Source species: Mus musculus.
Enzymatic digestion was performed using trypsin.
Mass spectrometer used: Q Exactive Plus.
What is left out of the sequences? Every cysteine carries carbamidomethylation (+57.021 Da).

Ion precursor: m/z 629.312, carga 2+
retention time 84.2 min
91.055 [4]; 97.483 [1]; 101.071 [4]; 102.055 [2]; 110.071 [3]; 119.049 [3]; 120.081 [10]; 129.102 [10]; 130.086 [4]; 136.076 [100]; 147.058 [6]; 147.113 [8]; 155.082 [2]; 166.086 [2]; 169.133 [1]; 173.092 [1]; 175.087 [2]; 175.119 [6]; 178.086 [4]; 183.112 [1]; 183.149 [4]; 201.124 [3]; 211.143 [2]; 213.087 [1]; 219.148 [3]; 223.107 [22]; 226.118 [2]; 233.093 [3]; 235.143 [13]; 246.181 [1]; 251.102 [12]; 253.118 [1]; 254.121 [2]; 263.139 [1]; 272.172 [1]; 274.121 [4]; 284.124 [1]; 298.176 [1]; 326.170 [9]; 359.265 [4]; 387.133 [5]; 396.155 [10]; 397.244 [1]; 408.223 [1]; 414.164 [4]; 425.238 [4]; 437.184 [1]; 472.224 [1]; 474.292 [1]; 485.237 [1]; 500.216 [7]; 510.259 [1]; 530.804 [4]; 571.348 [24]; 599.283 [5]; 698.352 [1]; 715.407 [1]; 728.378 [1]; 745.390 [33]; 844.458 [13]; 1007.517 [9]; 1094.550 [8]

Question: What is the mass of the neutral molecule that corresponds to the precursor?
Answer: 1256.609 Da, where the mass equals 2 times (m/z − 1.00728).

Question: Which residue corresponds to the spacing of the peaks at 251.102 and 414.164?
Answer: That is a gap of 163.062, so it matches tyrosine (Y) (residue mass 163.063).

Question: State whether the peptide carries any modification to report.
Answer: No modification to report.

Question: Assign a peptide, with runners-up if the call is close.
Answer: YSYICPDLVK [near certain, 99%]

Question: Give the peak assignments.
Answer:
- 147.113: y1+
- 246.181: y2+
- 359.265: y3+
- 474.292: y4+
- 571.348: y5+
- 844.458: y7+
- 1007.517: y8+
- 1094.550: y9+
- 251.102: b2+
- 414.164: b3+
- 129.102: y1-H2O+
- 130.086: y1-NH3+
- 233.093: b2-H2O+
- 396.155: b3-H2O+
- 223.107: a2+
- 213.087: int. PD
- 274.121: int. IC
- 326.170: int. PDL
- 425.238: int. PDLV
- 437.184: int. YIC
- 136.076: Y immonium

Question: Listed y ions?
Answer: y1, y2, y3, y4, y5, y7, y8 and y9.